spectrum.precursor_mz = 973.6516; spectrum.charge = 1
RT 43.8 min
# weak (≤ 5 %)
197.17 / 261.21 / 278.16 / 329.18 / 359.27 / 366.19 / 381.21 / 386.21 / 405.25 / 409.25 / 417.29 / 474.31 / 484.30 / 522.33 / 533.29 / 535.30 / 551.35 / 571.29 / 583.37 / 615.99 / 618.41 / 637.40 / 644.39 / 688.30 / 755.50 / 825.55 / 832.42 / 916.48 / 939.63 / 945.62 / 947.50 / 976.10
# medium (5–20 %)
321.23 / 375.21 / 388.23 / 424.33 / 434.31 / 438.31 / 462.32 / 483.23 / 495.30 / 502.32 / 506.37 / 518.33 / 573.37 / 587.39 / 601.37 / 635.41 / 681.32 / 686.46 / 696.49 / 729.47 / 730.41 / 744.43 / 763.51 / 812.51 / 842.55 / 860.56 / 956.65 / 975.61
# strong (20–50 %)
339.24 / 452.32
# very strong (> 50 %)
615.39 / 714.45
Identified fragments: y3 359.27 | y4 522.33 | y5 635.41 | y6 763.51 | y7 860.56 | b3 339.24 | b4 452.32 | b5 615.39 | b6 714.45 | b7 842.55 | b4-H2O 434.31 | a4 424.33 | a5 587.39 | a6 686.46 | int KLY 405.25 | int PKLYV 601.37 | int PKLYVK 729.47
Ranking:
  LPKLYVKL [0.99]
PTMs: none; Chemical formula: C49H84N10O10; Calculated mass: 972.6372 Da; Bonds covered: 7 of 7; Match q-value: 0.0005; Measured neutral mass: 972.644 Da

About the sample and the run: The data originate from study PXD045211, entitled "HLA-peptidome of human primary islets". Source species: Homo sapiens. Recorded for this sample: material: pancreatic islets; clinical group: non-diabetic donor; treatment: none (untreated); extract: HLA class I-bound peptides (W6/32 immunoprecipitation). No digest: the peptides were measured without adding a protease. Instrument for these spectra: timsTOF SCP.